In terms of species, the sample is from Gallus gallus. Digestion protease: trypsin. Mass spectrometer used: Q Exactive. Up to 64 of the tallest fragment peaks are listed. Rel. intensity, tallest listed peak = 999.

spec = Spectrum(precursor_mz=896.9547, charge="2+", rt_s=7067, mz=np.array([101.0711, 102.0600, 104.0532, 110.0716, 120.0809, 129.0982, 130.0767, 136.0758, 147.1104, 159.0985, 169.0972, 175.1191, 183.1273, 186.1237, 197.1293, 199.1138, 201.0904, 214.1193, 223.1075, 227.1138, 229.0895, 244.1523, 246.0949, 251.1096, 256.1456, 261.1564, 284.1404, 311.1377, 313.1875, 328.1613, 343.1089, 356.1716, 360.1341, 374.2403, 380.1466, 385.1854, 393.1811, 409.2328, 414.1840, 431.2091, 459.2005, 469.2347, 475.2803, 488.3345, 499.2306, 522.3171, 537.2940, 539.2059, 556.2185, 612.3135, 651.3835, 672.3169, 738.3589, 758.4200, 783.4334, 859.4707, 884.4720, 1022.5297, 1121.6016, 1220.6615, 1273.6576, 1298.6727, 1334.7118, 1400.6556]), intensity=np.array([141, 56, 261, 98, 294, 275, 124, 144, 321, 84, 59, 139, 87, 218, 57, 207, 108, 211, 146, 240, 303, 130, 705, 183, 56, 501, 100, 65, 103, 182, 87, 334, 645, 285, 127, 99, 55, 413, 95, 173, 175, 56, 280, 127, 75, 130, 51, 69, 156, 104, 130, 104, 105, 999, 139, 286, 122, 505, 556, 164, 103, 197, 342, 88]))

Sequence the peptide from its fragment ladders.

The precursor ion at m/z 896.9547 carries charge 2+, so its neutral mass is 1791.895 Da.

The y series goes from the C-terminus, and its starting value is water plus a proton (19.018):
y1 147.1104: +128.0926 = K
y3 374.2403: +227.1299 = a gap, perhaps A + R, or L/I + N, or Q + V
y4 475.2803: +101.0400 = T
y6 758.4200: +283.1397 = a gap, perhaps P + W
y7 859.4707: +101.0507 = T
y8 1022.5297: +163.0590 = Y
y9 1121.6016: +99.0719 = V
y10 1220.6615: +99.0599 = V
y11 1334.7118: +114.0503 = N
Last y ion to whole peptide (MH+): 458.19 = an open gap

b series, read from the N-terminus, beginning at a proton (1.007):
b2 246.0949: +245.0876 = a gap, perhaps M + N
b3 360.1341: +114.0392 = N
b4 459.2005: +99.0664 = V
b6 672.3169: +213.1164 = a gap, perhaps G + R, or N + V

That gives <gap 245.0876>NVNVVYT<gap 283.1397>T<gap 227.1299>K; these steps do not settle the rest.

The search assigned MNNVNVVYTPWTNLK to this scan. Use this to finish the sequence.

245.0876: MN, 245.083 by calculation
283.1397: PW, 283.132 by calculation
227.1299: NL, 227.127 by calculation
The peptide's calculated mass is 1791.898 Da.

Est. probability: 0.99
Annotation: imm(M) (104.0532), imm(Y) (136.0758), y1 (147.1104), internal NV-CO (186.1237), internal NV (214.1193), b2 (246.0949), internal PW-CO (256.1456), internal PW (284.1404), internal VNV (313.1875), internal NNV (328.1613), b3-NH3 (343.1089), b3 (360.1341), y3 (374.2403), internal TPW (385.1854), a4 (431.2091), b4 (459.2005), y4 (475.2803), internal PWTN (499.2306), b5-NH3 (556.2185), internal PWTNL (612.3135), b6 (672.3169), y6 (758.4200), y7 (859.4707), y8 (1022.5297), y9 (1121.6016), y10 (1220.6615), y11 (1334.7118)